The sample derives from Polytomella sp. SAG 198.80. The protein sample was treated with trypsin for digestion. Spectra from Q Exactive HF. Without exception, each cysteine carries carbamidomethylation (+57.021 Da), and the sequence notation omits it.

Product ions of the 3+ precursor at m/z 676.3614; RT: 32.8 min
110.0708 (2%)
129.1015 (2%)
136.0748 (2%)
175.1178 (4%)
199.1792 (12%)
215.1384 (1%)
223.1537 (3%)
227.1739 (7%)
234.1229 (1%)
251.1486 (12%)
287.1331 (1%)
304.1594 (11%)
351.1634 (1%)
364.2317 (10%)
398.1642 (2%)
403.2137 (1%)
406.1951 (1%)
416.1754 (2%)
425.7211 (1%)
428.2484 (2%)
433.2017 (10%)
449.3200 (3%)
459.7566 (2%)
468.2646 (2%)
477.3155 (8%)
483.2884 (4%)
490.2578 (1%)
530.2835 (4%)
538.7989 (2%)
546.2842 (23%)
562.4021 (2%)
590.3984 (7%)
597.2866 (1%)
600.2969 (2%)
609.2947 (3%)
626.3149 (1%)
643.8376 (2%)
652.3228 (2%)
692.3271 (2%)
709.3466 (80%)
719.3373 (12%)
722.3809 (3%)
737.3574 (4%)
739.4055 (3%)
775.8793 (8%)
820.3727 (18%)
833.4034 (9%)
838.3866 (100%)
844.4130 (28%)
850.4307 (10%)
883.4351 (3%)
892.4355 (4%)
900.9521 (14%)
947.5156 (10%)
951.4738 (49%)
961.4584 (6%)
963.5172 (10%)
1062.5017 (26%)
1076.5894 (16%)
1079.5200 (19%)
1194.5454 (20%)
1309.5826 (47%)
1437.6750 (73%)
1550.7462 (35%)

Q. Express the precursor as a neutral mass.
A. Result 2026.062 Da; calc: (m/z − 1.00728) × 3.

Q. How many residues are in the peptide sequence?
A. 16 amino acid residues.

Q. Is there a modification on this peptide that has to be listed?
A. None.

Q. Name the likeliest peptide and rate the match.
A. {"IILHLKDDQLEYLEER": 0.99}

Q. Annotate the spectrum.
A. 175.12 (y1+), 304.16 (y2+), 433.20 (y3+), 546.28 (y4+), 709.35 (y5+), 838.39 (y6+), 951.47 (y7+), 1079.52 (y8+), 1194.55 (y9+), 1309.58 (y10+), 1437.68 (y11+), 719.34 (y11++), 1550.75 (y12+), 775.88 (y12++), 844.41 (y13++), 900.95 (y14++), 227.17 (b2+), 477.32 (b4+), 590.40 (b5+), 538.80 (b9++), 287.13 (y2-NH3+), 416.18 (y3-NH3+), 692.33 (y5-NH3+), 820.37 (y6-H2O+), 1062.50 (y8-NH3+), 892.44 (y14-NH3++), 199.18 (a2+), 449.32 (a4+), 562.40 (a5+), 223.15 (internal LH-CO), 251.15 (internal LH), 364.23 (internal ILH), 406.20 (internal LEY), 110.07 (Imm-H), 136.07 (Imm-Y)

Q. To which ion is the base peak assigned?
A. The ion observed at m/z 838.3866 is y6+. It represents the last 6 residues (EYLEER), charge 1+.